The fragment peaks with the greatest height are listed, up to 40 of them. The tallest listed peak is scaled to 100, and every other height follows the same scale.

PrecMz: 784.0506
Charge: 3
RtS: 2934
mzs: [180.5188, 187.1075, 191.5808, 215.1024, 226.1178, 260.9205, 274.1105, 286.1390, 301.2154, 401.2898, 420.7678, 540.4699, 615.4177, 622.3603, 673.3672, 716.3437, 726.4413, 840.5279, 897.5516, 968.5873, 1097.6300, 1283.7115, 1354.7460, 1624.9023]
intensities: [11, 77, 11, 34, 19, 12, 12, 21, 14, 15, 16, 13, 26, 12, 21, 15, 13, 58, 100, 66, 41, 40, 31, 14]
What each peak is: 401.29 is y3 | 615.42 is y5 | 840.53 is y7 | 420.77 is y7 2+ | 897.55 is y8 | 968.59 is y9 | 1097.63 is y10 | 1283.71 is y11 | 1354.75 is y12 | 215.10 is b2 | 286.14 is b3 | 187.11 is a2 | 226.12 is int. PQ
Best match: DVAESSM[Oxidation]PYAWEAGPQTLLLR
Confidence: 99%
Modified residues: oxidation on M7 | Monoisotopic mass: 2349.1311 Da | Intensity explained: 79% | Backbone bonds with an ion: 10 of 20 | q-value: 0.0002 | Protein: Sulfide dehydrogenase, flavoprotein subunit (fccB-1, Q8KDN1) | Taxon: Chlorobaculum tepidum | Stretches of unproven order: D1-V2, E4-Y9, P15-Q16, T17-L18, L19-R21

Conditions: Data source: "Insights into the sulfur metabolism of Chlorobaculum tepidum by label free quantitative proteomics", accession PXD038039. The sample originates from Chlorobaculum tepidum TLS. The sample was digested using trypsin. Fragmented by HCD.